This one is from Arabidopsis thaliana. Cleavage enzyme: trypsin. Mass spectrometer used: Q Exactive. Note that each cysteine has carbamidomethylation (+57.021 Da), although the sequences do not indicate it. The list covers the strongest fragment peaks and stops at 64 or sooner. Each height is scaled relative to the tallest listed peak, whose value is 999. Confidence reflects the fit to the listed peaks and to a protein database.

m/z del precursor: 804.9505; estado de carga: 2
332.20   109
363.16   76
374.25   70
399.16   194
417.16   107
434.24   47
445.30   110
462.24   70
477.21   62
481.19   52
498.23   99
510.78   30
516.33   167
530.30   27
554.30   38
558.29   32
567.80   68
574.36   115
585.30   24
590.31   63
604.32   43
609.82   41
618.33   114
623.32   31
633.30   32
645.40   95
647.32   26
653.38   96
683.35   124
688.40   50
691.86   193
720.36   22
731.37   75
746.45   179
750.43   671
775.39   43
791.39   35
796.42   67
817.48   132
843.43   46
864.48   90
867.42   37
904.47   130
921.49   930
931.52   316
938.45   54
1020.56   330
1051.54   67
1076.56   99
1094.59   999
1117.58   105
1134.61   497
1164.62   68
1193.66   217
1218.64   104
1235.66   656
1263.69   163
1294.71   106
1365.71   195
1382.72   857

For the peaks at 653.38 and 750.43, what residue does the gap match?
The two peaks differ by 97.05; this matches proline (P), residue mass 97.05.

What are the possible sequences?
IIFTNVGNPHALGQK
Posterior probability: 99%

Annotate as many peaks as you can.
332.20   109 y3
363.16   76 unassigned
374.25   70 b3
399.16   194 unassigned
417.16   107 unassigned
434.24   47 unassigned
445.30   110 unassigned
462.24   70 FTNV internal
477.21   62 unassigned
481.19   52 unassigned
498.23   99 unassigned
510.78   30 y10++
516.33   167 unassigned
530.30   27 unassigned
554.30   38 unassigned
558.29   32 unassigned
567.80   68 y11++
574.36   115 unassigned
585.30   24 unassigned
590.31   63 unassigned
604.32   43 PHALGQ internal
609.82   41 y12-NH3++
618.33   114 y12++
623.32   31 unassigned
633.30   32 unassigned
645.40   95 unassigned
647.32   26 unassigned
653.38   96 y6
683.35   124 y13-NH3++
688.40   50 b6
691.86   193 y13++
720.36   22 unassigned
731.37   75 unassigned
746.45   179 unassigned
750.43   671 y7
775.39   43 unassigned
791.39   35 unassigned
796.42   67 parent-NH3++
817.48   132 unassigned
843.43   46 unassigned
864.48   90 y8
867.42   37 unassigned
904.47   130 y9-NH3
921.49   930 y9
931.52   316 unassigned
938.45   54 unassigned
1020.56   330 y10
1051.54   67 unassigned
1076.56   99 b10-NH3
1094.59   999 unassigned
1117.58   105 y11-NH3
1134.61   497 y11
1164.62   68 b11
1193.66   217 unassigned
1218.64   104 y12-NH3
1235.66   656 y12
1263.69   163 unassigned
1294.71   106 unassigned
1365.71   195 y13-NH3
1382.72   857 y13

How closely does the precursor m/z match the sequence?
Theory gives m/z 804.9465; the error is then +5.0 ppm.

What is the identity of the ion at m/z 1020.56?
m/z 1020.56: y10, the last 10 residues (VGNPHALGQK), charge 1+.